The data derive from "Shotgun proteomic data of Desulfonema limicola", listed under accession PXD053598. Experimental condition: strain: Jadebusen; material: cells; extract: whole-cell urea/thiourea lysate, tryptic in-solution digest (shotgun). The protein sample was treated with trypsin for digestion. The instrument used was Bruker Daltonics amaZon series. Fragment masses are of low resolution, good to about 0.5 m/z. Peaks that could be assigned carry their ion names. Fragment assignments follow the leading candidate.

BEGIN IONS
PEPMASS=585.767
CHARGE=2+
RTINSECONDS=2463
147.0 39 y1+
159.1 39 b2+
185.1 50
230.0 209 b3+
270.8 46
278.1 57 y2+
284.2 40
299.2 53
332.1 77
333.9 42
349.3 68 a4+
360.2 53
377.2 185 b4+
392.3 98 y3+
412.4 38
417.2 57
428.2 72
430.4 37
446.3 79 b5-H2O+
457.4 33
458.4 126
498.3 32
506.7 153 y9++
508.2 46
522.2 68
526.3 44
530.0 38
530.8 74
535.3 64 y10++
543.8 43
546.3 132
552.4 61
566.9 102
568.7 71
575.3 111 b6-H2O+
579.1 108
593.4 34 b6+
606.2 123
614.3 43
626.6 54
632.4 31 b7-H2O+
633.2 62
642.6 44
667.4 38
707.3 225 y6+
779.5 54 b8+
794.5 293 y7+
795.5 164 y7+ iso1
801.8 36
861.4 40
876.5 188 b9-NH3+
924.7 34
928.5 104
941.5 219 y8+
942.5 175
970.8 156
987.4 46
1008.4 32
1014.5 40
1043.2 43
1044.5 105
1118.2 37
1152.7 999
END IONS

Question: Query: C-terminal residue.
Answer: Lysine, symbol K.

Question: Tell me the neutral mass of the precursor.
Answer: With 1.00728 as the proton mass, (m/z − 1.00728) × 2 = 1169.519 Da.

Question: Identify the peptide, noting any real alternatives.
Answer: TGAFSEGENMK (0.99)